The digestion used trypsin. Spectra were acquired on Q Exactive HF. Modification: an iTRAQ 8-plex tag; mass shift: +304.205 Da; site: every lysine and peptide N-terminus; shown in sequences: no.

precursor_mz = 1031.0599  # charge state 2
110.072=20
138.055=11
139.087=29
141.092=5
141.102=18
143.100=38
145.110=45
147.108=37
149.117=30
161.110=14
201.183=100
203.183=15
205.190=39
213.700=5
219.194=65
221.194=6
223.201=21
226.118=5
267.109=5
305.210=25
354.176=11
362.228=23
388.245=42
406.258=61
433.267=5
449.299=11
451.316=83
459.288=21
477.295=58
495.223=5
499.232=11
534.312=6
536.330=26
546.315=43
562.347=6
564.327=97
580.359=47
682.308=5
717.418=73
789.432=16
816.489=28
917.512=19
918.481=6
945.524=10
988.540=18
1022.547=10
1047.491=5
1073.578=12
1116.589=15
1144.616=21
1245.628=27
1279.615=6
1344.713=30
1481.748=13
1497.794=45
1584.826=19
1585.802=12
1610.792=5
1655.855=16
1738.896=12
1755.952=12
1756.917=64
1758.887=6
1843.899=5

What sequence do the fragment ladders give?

Precursor m/z 1031.0599 at 2+ works out to 2060.105 Da neutral mass.

y series from the C-terminal end, starting value H2O + H+ (19.018):
y1 451.316: +432.298 = K(+304.21)
y2 580.359: +129.043 = E
y3 717.418: +137.059 = H
y4 816.489: +99.071 = V
y5 945.524: +129.035 = E
y6 1073.578: +128.054 = Q
y7 1144.616: +71.038 = A
y? 1497.794: +353.178 = residues left unassigned
y? 1584.826: +87.032 = S
y? 1655.855: +71.029 = A
Taking the last y ion from MH+ leaves 405.26 = T with the terminal +304.21

b ladder from the N-terminus, baseline proton = 1.007:
b1 406.258: +405.251 = T with the terminal +304.21
b2 477.295: +71.037 = A
b3 564.327: +87.032 = S
b5 789.432: +225.105 = a gap (could be P + Q, in either order)
b7 988.540: +199.108 = a gap (could be A + Q, in either order)
b8 1116.589: +128.049 = Q
b9 1245.628: +129.039 = E
b10 1344.713: +99.085 = V
Gap from the last b ion to MH+ - H2O: 698.39 = residues left unassigned

The complement of y 1144.616 lies 128.07 from b 789.432: Q

What the steps support is TAS[225.105]QAQEVHEK; they leave the rest open.

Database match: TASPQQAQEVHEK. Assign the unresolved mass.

225.105: PQ, 225.111 by calculation
The whole peptide comes to 2060.111 Da, against 2060.105 measured.

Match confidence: 99%
Matched peaks: imm. H = 110.072, internal PQ = 226.118, internal HE = 267.109, tag ion = 305.210, internal PQQ = 354.176, b1 = 406.258, a2 = 449.299, y1 = 451.316, b2-H2O = 459.288, b2 = 477.295, a3 = 536.330, b3-H2O = 546.315, y2-H2O = 562.347, b3 = 564.327, y2 = 580.359, internal PQQAQE = 682.308, y3 = 717.418, b5 = 789.432, y4 = 816.489, b6 = 917.512, y5 = 945.524, b7 = 988.540, p-NH3++ = 1022.547, y6 = 1073.578, b8 = 1116.589, y7 = 1144.616, b9 = 1245.628, b10 = 1344.713, b11 = 1481.748, y10 = 1497.794, y11 = 1584.826, b12 = 1610.792, y12 = 1655.855